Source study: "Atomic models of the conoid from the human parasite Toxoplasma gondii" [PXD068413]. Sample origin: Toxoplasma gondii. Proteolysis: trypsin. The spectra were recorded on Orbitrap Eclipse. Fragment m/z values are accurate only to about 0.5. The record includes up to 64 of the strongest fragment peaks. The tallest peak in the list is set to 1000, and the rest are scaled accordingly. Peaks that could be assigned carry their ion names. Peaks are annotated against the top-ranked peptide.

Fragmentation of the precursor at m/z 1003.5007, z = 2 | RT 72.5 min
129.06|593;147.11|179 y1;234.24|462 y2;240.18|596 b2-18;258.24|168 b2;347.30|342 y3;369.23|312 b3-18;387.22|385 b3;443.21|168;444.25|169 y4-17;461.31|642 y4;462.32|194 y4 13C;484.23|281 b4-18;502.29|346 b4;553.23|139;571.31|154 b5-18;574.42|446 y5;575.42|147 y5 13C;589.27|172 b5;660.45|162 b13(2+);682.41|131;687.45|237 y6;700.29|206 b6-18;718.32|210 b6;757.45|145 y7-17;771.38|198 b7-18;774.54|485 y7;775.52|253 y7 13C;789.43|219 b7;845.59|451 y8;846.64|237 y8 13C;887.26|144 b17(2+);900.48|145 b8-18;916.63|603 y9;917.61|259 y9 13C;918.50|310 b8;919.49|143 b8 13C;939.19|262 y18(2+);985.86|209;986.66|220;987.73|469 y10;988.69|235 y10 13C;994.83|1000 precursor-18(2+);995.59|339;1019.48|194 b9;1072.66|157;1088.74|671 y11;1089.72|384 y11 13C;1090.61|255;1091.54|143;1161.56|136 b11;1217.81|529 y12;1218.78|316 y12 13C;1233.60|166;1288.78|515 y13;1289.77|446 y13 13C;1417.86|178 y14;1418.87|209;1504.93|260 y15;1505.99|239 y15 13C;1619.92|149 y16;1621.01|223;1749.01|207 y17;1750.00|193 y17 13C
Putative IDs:
1. EKEDSEAETAAASLLNLSK	99%
Mods: none | Calculated monoisotopic mass: 2004.9851 Da | Mass error: +0.8 ppm | Backbone bonds with an ion: 18 of 18 | Species: Toxoplasma gondii | Order not shown by the fragments: none